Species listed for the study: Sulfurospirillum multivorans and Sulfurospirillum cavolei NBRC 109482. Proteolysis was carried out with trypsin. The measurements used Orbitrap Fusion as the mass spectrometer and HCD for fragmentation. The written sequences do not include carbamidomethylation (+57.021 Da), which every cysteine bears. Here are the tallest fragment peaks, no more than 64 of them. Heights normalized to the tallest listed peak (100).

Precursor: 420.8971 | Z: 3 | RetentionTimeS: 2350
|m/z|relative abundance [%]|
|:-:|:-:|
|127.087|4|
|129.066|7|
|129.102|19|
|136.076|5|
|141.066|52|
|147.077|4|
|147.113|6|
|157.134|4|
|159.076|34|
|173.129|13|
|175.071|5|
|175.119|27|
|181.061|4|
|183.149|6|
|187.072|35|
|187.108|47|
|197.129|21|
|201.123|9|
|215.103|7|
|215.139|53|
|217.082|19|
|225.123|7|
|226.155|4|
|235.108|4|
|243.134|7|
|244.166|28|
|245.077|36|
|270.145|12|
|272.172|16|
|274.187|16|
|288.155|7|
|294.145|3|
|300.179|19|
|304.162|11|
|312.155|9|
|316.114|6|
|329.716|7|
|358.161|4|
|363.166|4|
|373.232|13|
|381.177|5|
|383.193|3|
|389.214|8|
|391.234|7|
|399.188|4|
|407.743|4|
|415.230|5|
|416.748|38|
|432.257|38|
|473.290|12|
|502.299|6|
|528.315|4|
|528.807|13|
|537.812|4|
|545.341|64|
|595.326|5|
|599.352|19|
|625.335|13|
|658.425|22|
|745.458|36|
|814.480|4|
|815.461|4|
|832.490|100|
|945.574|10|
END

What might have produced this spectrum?
ADEISSIIKER (almost certain)

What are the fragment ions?
- int(SS-CO), 147.077
- a2, 159.076
- int(IS-CO), 173.129
- int(SS), 175.071
- y1, 175.119
- b2, 187.072
- int(IS), 201.123
- int(EI-CO), 215.139
- int(DE-CO), 217.082
- int(EI-H2O), 225.123
- int(EI), 243.134
- int(DE), 245.077
- int(ISS-H2O), 270.145
- int(ISS), 288.155
- y2, 304.162
- b3, 316.114
- y5++, 329.716
- int(DEI), 358.161
- y6++, 373.232
- y7-H2O++, 407.743
- y7++, 416.748
- y3, 432.257
- y8++, 473.290
- y4-NH3, 528.315
- y9-H2O++, 528.807
- y9++, 537.812
- y4, 545.341
- y10++, 595.326
- y5, 658.425
- y6, 745.458
- y7-H2O, 814.480
- y7-NH3, 815.461
- y7, 832.490
- y8, 945.574

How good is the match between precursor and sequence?
Error in ppm: -2.1 (calculated m/z 420.8980).

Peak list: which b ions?
b2 and b3.

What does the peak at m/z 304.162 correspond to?
For m/z 304.162, the assignment is y2: the last 2 residues (ER), charge 1+.